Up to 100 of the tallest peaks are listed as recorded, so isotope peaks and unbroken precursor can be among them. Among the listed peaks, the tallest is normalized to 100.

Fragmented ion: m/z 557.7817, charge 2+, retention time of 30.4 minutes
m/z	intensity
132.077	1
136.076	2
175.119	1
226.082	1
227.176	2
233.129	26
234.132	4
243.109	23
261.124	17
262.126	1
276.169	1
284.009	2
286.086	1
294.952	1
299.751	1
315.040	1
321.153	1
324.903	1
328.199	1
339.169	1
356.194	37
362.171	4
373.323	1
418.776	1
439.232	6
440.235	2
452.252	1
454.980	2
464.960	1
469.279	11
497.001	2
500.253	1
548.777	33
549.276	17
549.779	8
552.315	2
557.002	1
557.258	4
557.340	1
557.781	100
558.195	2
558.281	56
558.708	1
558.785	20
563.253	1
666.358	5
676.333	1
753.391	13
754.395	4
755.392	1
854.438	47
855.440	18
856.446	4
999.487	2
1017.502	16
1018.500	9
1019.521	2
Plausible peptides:
- PYTSNIYTR (firm, 99%)
Mods: none; Calculated mass: 1113.5455 Da; Intensity explained: 80%; Bonds covered: 8 of 8; From protein: Ribonucleoside-diphosphate reductase large subunit (RRM1, P23921); Organism: Homo sapiens; Neutral mass: 1113.549 Da
Interpreted peaks: 557.781 = precursor^2 | 558.281 = precursor^2 iso1 | 854.438 = y7 | 548.777 = precursor-H2O^2 | 233.129 = a2 | 558.785 = precursor^2 iso2 | 855.440 = y7 iso1 | 261.124 = b2 | 549.276 = precursor-H2O^2 iso1 | 1017.502 = y8 | 753.391 = y6 | 1018.500 = y8 iso1 | 549.779 = precursor-H2O^2 iso2 | 439.232 = y3 | 666.358 = y5 | 856.446 = y7 iso2 | 754.395 = y6 iso1 | 362.171 = b3 | 234.132 = a2 iso1 | 136.076 = immonium Y | 440.235 = y3 iso1 | 999.487 = y8-H2O | 552.315 = y4 | 276.169 = y2 | 563.253 = b5 | 262.126 = b2 iso1 | 175.119 = y1 | 676.333 = b6 | 500.253 = y8-H2O^2 | 755.392 = y6 iso2

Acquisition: Biological source: Homo sapiens. Fragmentation by HCD.